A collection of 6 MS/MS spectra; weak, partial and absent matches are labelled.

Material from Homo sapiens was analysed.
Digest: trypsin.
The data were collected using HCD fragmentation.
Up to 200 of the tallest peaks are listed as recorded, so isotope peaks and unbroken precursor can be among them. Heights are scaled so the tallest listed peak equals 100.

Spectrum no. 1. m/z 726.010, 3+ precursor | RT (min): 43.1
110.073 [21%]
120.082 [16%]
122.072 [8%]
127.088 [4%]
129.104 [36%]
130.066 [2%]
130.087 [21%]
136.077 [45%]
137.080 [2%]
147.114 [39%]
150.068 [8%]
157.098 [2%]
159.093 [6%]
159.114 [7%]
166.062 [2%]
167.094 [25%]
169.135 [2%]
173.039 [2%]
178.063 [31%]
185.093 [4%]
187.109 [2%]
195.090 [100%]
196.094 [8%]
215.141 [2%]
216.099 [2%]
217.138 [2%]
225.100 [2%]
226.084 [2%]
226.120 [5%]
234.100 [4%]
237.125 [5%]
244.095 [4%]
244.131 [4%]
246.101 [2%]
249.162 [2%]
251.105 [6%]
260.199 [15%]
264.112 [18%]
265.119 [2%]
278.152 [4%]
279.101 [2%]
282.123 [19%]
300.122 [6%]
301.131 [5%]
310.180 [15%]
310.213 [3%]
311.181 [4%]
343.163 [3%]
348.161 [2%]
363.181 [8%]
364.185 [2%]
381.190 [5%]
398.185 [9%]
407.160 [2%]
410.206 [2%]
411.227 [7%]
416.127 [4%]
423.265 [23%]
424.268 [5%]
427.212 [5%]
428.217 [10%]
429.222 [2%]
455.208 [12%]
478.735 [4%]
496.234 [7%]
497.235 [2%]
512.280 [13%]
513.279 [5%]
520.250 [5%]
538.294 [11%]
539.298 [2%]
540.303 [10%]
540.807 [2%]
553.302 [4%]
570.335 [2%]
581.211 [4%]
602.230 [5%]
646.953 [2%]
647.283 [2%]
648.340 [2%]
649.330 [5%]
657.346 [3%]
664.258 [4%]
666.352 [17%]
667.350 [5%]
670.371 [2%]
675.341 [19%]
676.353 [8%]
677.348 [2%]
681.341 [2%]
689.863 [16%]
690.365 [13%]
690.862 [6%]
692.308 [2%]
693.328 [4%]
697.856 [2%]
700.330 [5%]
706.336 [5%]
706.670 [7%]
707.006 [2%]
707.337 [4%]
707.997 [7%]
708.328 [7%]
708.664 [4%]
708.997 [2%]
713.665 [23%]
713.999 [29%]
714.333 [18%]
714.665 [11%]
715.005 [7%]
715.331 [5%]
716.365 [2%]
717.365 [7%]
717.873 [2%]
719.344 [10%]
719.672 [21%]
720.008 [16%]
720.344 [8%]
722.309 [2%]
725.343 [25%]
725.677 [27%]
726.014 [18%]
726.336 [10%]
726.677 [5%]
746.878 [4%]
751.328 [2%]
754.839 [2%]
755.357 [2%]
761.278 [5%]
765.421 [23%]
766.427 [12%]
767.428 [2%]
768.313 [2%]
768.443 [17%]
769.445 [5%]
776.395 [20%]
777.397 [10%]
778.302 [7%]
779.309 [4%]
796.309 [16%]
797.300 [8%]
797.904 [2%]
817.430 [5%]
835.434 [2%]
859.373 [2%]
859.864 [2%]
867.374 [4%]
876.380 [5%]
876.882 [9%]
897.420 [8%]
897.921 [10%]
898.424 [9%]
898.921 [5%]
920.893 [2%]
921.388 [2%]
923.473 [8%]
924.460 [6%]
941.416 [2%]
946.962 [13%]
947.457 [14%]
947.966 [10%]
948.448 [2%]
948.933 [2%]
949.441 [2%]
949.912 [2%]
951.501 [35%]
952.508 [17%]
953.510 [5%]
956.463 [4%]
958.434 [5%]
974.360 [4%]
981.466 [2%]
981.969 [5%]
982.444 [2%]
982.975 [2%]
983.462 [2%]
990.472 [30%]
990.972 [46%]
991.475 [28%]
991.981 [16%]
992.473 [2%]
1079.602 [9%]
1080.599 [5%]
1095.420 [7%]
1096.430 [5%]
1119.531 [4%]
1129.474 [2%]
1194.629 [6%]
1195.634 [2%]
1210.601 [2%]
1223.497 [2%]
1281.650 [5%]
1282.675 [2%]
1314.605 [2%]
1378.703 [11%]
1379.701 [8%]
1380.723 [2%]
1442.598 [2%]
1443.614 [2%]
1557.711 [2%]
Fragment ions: 147.114: y(1) +K; 260.199: y(2) +I; 423.265: y(3) +Y; 538.294: y(4) +D; 666.352: y(5) +Q; 765.421: y(6) +V; 951.501: y(7) +W; 1079.602: y(8) +K; 540.303: y(8)++; 1194.629: y(9) +D; 1281.650: y(10) +S; 1378.703: y(11) +P; 689.863: y(11)++; 746.878: y(12)++ +N; 129.104: y(1)-H2O; 130.087: y(1)-NH3; 648.340: y(5)-H2O; 649.330: y(5)-NH3; 681.341: y(11)-NH3++; 949.912: b(16)-H2O++; 726.014: parent+++; 300.122: internal-PSD; 343.163: internal-VQD; 407.160: internal-QDY; 428.217: internal-PSDK; 110.073: immonium H; 136.077: immonium Y; 159.093: immonium W; 137.080: immonium Y 13C; 424.268: y(3) 13C; 429.222: internal-PSDK 13C; 539.298: y(4) 13C; 540.807: y(8)++ 13C; 667.350: y(5) 13C; 690.365: y(11)++ 13C; 690.862: y(11)++ 13C2; 766.427: y(6) 13C; 767.428: y(6) 13C2; 952.508: y(7) 13C; 953.510: y(7) 13C2; 1080.599: y(8) 13C; 1195.634: y(9) 13C; 1379.701: y(11) 13C
Top hit: (ac)-GHSVC(cam)TNPSDKWVQDYIK, probability 85%

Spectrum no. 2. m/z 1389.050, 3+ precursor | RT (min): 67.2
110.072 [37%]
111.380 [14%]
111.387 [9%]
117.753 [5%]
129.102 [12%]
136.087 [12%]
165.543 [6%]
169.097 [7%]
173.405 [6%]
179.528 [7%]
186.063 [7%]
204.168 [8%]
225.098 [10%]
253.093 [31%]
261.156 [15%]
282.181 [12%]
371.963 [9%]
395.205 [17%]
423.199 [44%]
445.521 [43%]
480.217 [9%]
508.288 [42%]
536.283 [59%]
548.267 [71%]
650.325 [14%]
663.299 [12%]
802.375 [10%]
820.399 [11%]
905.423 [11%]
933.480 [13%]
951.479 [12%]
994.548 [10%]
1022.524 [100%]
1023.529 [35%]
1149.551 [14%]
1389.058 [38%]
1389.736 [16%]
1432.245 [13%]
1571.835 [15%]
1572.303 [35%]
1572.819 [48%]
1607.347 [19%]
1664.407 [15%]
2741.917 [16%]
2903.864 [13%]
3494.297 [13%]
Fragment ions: 261.156: y(2) +NK; 548.267: y(5) +GTE; 663.299: y(6) +D; 905.423: y(8) +EL; 1149.551: y(10) +ML; 1571.835: y(29)++; 1607.347: y(30)++ +A; 423.199: b(4); 536.283: b(5) +I; 650.325: b(6) +N; 951.479: b(9) +STI; 1022.524: b(10) +A; 129.102: y(1)-H2O; 820.399: b(8)-H2O; 933.480: b(9)-H2O; 395.205: a(4); 508.288: a(5); 169.097: internal-AP; 225.098: internal-DH-CO; 253.093: internal-DH; 282.181: internal-IAP; 480.217: internal-DHIN; 110.072: immonium H; 1023.529: b(10) 13C
Top hit: AVDHINSTIAPALISSGLSVVEQEKLDNLMLELDGTENK isolated at M+1, probability 80%; or AVDHINSTIAPALISSGLSVVEQ(deam)EKLDNLMLELDGTENK, probability 5%; or AVDHINSTIAPALISSGLSVVEQEKLDN(deam)LMLELDGTENK, probability 5%

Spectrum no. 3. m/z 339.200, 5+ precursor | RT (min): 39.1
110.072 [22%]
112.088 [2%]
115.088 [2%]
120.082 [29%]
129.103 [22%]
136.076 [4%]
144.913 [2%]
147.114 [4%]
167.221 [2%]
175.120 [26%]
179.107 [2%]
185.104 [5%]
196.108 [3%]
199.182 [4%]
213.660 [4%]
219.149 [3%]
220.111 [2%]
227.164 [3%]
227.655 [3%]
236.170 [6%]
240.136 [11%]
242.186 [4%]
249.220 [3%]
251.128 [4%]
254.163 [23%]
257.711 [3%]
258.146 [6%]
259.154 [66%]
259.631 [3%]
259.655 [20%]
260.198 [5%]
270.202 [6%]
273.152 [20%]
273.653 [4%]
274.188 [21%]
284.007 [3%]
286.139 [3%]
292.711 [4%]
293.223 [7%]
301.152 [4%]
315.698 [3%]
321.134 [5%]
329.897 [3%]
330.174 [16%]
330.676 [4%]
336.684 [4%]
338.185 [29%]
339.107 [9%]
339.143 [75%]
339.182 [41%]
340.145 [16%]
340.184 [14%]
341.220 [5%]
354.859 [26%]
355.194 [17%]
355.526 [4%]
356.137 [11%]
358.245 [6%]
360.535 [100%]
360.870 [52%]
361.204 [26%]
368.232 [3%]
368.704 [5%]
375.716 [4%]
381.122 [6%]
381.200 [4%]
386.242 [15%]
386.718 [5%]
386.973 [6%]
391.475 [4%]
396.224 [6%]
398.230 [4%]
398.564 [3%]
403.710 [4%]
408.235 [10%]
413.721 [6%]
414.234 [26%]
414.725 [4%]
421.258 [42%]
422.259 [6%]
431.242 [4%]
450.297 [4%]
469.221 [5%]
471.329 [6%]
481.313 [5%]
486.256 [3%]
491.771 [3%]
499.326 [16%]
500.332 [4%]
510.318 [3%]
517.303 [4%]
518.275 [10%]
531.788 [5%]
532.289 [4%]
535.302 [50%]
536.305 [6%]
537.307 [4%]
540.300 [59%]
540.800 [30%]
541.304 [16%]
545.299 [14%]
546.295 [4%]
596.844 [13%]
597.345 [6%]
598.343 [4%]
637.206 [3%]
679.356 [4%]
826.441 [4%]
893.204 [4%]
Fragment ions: 175.120: y(1) +R; 274.188: y(2) +V; 421.258: y(3) +F; 535.302: y(4) +N; 336.684: y(5)++ +H; 826.441: y(7) +PG; 413.721: y(7)++; 491.771: y(8)++ +R; 540.300: y(9)++ +P; 360.535: y(9)+++; 596.844: y(10)++ +L; 398.230: y(10)+++; 242.186: b(2) +IK; 386.242: b(4) +GS; 499.326: b(5) +L; 518.275: y(4)-NH3; 531.788: y(9)-NH3++; 368.232: b(4)-H2O; 481.313: b(5)-H2O; 358.245: a(4); 471.329: a(5); 240.136: internal-GSL-H2O; 254.163: internal-PR; 258.146: internal-GSL; 408.235: internal-PRPG; 545.299: internal-PRPGH; 110.072: immonium H; 112.088: immonium R-NH3; 120.082: immonium F; 360.870: y(9)+++ 13C; 361.204: y(9)+++ 13C2; 398.564: y(10)+++ 13C; 422.259: y(3) 13C; 500.332: b(5) 13C; 532.289: y(9)-NH3++ 13C; 536.305: y(4) 13C; 537.307: y(4) 13C2; 540.800: y(9)++ 13C; 541.304: y(9)++ 13C2; 597.345: y(10)++ 13C
Top hit: IKGSLLPRPGHNFVR isolated at M+1, probability 90%

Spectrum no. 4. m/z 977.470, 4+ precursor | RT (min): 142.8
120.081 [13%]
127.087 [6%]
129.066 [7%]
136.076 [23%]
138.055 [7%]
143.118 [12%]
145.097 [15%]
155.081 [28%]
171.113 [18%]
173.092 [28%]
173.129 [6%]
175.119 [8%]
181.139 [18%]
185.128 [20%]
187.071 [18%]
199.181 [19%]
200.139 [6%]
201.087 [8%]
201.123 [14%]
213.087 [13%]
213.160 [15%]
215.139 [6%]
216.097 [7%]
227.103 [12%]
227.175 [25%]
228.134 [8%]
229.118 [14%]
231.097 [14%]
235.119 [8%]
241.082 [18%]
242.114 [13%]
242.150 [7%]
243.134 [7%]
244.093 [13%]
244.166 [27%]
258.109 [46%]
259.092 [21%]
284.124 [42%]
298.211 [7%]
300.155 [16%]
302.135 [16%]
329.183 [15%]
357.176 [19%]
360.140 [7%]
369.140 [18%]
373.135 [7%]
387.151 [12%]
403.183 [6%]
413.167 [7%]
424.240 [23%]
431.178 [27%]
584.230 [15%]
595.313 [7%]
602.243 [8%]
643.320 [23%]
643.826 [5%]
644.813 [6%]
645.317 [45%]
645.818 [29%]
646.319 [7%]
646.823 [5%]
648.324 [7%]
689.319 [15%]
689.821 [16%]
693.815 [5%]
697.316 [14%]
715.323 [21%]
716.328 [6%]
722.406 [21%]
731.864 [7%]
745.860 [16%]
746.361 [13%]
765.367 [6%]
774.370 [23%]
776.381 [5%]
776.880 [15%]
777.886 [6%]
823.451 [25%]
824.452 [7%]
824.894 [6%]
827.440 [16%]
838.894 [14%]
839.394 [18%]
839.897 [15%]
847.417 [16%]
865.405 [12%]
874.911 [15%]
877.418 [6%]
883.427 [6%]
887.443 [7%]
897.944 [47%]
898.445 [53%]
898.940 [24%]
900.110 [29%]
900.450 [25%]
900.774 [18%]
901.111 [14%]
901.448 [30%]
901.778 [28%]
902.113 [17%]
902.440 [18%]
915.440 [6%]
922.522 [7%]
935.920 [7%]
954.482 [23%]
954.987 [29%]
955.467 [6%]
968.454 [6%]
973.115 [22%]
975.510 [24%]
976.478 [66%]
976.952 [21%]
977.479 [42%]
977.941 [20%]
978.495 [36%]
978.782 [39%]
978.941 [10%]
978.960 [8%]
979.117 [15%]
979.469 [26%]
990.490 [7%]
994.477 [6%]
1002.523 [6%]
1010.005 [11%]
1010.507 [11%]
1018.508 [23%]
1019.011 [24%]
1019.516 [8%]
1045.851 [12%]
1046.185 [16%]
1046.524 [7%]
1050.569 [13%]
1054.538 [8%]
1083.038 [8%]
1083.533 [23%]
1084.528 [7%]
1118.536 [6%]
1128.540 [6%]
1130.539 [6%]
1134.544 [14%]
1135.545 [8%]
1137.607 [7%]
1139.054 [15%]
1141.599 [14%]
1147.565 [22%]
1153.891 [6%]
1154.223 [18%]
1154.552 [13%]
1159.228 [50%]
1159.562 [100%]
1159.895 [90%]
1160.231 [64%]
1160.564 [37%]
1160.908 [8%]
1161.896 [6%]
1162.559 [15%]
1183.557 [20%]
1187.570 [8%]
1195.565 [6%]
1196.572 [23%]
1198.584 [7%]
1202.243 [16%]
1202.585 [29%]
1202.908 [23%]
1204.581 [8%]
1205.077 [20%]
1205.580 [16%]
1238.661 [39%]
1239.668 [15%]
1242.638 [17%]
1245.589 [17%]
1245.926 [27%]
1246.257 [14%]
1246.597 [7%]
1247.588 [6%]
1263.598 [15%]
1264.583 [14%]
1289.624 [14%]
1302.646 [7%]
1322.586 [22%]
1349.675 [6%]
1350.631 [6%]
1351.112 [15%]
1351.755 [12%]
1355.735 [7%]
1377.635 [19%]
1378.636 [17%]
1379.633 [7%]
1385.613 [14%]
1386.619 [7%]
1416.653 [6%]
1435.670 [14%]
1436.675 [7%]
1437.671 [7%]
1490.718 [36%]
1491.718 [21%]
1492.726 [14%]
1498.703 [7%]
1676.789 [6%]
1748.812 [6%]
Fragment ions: 244.166: y(2) +PK; 776.381: y(13)++; 847.417: y(15)++ +AA; 897.944: y(16)++ +T; 954.482: y(17)++ +I; 1018.508: y(18)++ +Q; 1083.038: y(19)++ +E; 1204.581: y(21)++ +DQ; 1159.228: y(31)+++; 1202.243: y(32)+++ +E; 173.092: b(2) +AT; 302.135: b(3) +E; 431.178: b(4) +E; 1385.613: b(13); 1498.703: b(14) +L; 935.920: b(17)++ +DQE; 1676.789: y(15)-NH3; 1010.005: y(18)-NH3++; 1195.565: y(21)-H2O++; 155.081: b(2)-H2O; 284.124: b(3)-H2O; 413.167: b(4)-H2O; 145.097: a(2); 403.183: a(4); 300.155: internal-ALD; 357.176: internal-LDQ; 360.140: internal-TEE; 373.135: internal-DQE; 136.076: immonium Y; 776.880: y(13)++ 13C; 898.445: y(16)++ 13C; 898.940: y(16)++ 13C2; 954.987: y(17)++ 13C; 1010.507: y(18)-NH3++ 13C; 1019.011: y(18)++ 13C; 1019.516: y(18)++ 13C2; 1083.533: y(19)++ 13C; 1159.562: y(31)+++ 13C; 1159.895: y(31)+++ 13C2; 1160.231: y(31)+++ 13C3; 1202.585: y(32)+++ 13C; 1205.077: y(21)++ 13C; 1205.580: y(21)++ 13C2; 1386.619: b(13) 13C
Top hit: ATEEPEDVRSEAALDQEQITAAYSVEHNQLEAHPK isolated at M+1, probability 90%

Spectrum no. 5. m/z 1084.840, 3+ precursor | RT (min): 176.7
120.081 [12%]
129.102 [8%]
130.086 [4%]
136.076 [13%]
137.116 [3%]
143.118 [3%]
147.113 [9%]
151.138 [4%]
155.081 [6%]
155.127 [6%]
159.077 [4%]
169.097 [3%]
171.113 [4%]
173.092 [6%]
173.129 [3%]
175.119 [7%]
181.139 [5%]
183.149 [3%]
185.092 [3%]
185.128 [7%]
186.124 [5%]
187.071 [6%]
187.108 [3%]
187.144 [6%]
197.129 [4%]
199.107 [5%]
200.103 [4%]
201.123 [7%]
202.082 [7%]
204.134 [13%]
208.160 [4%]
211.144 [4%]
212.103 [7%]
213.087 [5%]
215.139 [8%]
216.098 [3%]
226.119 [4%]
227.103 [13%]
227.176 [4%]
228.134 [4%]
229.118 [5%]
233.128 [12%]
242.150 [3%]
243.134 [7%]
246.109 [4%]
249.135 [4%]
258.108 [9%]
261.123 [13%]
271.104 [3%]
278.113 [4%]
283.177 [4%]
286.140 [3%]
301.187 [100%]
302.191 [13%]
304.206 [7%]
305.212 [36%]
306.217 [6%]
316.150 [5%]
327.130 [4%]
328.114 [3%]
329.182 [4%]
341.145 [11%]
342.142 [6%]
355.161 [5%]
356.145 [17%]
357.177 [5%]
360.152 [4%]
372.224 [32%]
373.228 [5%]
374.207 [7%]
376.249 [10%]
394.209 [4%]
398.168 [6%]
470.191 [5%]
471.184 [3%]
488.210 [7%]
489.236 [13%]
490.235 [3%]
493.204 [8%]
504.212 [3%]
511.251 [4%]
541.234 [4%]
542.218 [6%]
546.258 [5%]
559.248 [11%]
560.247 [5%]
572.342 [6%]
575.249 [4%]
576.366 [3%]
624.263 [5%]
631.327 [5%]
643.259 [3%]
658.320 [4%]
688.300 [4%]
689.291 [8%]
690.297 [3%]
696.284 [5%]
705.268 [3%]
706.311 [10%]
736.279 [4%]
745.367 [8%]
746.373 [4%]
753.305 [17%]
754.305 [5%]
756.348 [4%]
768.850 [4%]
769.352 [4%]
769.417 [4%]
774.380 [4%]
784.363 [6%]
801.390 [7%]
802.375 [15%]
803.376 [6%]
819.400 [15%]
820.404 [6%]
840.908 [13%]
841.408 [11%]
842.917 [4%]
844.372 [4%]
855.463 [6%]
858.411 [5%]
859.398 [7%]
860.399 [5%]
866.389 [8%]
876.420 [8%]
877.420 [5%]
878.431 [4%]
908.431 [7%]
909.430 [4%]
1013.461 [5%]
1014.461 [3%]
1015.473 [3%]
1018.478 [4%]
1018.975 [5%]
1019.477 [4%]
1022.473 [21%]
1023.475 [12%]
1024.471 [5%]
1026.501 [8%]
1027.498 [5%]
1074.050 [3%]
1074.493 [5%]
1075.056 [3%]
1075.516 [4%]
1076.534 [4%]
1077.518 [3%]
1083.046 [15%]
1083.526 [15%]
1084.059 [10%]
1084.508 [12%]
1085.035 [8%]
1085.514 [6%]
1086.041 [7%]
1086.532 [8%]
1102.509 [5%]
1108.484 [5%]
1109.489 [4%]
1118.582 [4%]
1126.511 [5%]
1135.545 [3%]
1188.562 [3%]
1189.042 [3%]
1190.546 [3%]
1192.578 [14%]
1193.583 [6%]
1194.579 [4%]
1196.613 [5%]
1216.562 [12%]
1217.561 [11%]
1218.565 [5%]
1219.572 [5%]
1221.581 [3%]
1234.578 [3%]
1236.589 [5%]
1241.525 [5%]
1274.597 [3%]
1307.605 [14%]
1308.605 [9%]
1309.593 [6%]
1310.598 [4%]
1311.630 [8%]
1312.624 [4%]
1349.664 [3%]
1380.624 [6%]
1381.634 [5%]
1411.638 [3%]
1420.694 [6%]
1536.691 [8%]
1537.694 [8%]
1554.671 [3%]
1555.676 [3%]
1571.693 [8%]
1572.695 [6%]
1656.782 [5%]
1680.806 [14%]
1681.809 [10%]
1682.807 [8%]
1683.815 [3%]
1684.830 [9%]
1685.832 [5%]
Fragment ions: 147.113: y(1) +K; 204.134: y(2) +G; 301.187: y(3) +P; 372.224: y(4) +A; 631.327: y(6) +C(cam)V; 745.367: y(7) +N; 908.431: y(8) +Y; 1022.473: y(9) +N; 1192.578: y(11) +GI; 1307.605: y(12) +D; 1420.694: y(13) +L; 1680.806: y(15) +PY; 840.908: y(15)++; 1018.478: y(18)++ +PEE; 202.082: b(2) +NS; 360.152: b(4) +SA; 488.210: b(5) +Q; 559.248: b(6) +A; 706.311: b(7) +F; 819.400: b(8) +L; 876.420: b(9) +G; 1102.509: b(11) +PE; 1216.562: b(12) +N; 1571.693: b(15) +PEE; 129.102: y(1)-H2O; 130.086: y(1)-NH3; 186.124: y(2)-H2O; 187.108: y(2)-NH3; 283.177: y(3)-H2O; 271.104: b(3)-H2O; 342.142: b(4)-H2O; 471.184: b(5)-NH3; 541.234: b(6)-H2O; 542.218: b(6)-NH3; 688.300: b(7)-H2O; 689.291: b(7)-NH3; 801.390: b(8)-H2O; 802.375: b(8)-NH3; 858.411: b(9)-H2O; 859.398: b(9)-NH3; 1554.671: b(15)-NH3; 1188.562: a(12); 1084.508: parent+++; 143.118: internal-LG-CO; 155.081: internal-GP; 159.077: internal-SA; 169.097: internal-AP; 171.113: internal-LG; 199.107: internal-PE-CO; 200.103: internal-AQ; 201.123: internal-LD-CO; 212.103: internal-NP; 226.119: internal-APG; 227.103: internal-PE; 228.134: internal-IN; 229.118: internal-LD; 233.128: internal-PY-CO; 246.109: internal-SSA; 261.123: internal-PY; 278.113: internal-NY; 286.140: internal-LDG; 341.145: internal-PEN; 356.145: internal-PEE; 374.207: internal-PYL; 398.168: internal-GPEN; 470.191: internal-ENPE; 489.236: internal-PYLD; 546.258: internal-PYLDG; 696.284: internal-PENPEE; 120.081: immonium F; 136.076: immonium Y; 302.191: y(3) 13C; 373.228: y(4) 13C; 490.235: internal-PYLD 13C; 560.247: b(6) 13C; 690.297: b(7)-NH3 13C; 746.373: y(7) 13C; 803.376: b(8)-NH3 13C; 820.404: b(8) 13C; 841.408: y(15)++ 13C; 860.399: b(9)-NH3 13C; 877.420: b(9) 13C; 878.431: b(9) 13C2; 909.430: y(8) 13C; 1018.975: y(18)++ 13C; 1019.477: y(18)++ 13C2; 1023.475: y(9) 13C; 1024.471: y(9) 13C2; 1193.583: y(11) 13C; 1194.579: y(11) 13C2; 1217.561: b(12) 13C; 1218.565: b(12) 13C2; 1219.572: b(12) 13C3; 1308.605: y(12) 13C; 1555.676: b(15)-NH3 13C; 1572.695: b(15) 13C; 1681.809: y(15) 13C; 1682.807: y(15) 13C2; 1683.815: y(15) 13C3
Top hit: NSSAQAFLGPENPEEPYLDGINYNC(cam)VAPGK isolated at M+1, probability 90%

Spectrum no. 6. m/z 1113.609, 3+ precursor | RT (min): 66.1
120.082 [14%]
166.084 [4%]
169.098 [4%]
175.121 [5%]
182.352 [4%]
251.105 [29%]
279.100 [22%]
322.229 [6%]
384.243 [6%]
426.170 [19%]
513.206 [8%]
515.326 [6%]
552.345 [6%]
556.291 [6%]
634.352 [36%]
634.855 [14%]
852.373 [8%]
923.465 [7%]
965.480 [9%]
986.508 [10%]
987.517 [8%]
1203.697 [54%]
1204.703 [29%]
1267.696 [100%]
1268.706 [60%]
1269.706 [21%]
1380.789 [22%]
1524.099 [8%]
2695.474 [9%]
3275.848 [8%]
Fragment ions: 175.121: y(1) +R; 556.291: y(4) +YFA; 986.508: y(8); 1267.696: y(11) +PAI; 634.352: y(11)++; 1380.789: y(12) +I; 279.100: b(2) +DY; 426.170: b(3) +F; 513.206: b(4) +S; 852.373: b(7) +PEL; 965.480: b(8) +L; 1203.697: y(11)-CH4SO; 251.105: a(2); 169.098: internal-PA; 552.345: internal-PELLV; 120.082: immonium F; 634.855: y(11)++ 13C; 987.517: y(8) 13C; 1204.703: y(11)-CH4SO 13C; 1268.706: y(11) 13C; 1269.706: y(11) 13C2
Top hit: DYFSPELLVLYFASSLIIPAIGM(ox)IIYFAR, probability 90%